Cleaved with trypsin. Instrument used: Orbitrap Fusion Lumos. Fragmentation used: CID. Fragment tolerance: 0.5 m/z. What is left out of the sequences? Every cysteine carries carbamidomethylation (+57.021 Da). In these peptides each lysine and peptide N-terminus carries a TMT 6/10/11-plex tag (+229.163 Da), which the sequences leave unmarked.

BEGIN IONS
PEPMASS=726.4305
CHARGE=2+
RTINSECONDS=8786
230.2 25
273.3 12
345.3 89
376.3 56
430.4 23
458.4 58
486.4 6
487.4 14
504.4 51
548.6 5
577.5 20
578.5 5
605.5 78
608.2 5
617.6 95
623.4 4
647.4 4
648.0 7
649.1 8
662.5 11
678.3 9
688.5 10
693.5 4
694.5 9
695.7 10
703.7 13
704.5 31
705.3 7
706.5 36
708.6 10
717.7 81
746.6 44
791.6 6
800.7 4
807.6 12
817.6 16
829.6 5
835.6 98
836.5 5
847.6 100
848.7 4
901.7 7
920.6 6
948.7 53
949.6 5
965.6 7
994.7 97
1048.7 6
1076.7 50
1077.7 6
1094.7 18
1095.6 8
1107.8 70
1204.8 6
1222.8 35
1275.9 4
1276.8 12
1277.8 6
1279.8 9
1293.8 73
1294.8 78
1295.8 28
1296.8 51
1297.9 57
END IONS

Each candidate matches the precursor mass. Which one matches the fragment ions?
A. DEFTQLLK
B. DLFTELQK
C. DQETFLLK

Pick B, DLFTELQK.

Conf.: very high, 99%
Labelled peaks: 345.3 = b1, 376.3 = y1, 430.4 = a2, 458.4 = b2, 486.4 = y2-H2O, 487.4 = y2-NH3, 504.4 = y2, 577.5 = a3, 605.5 = b3, 617.6 = y3, 688.5 = b4-H2O, 706.5 = b4, 717.7 = precursor-H2O 2+, 746.6 = y4, 807.6 = a5, 817.6 = b5-H2O, 829.6 = y5-H2O, 835.6 = b5, 836.5 = b5 isotope, 847.6 = y5, 848.7 = y5 isotope, 920.6 = a6, 948.7 = b6, 949.6 = b6 isotope, 994.7 = y6, 1048.7 = a7, 1076.7 = b7, 1077.7 = b7 isotope, 1107.8 = y7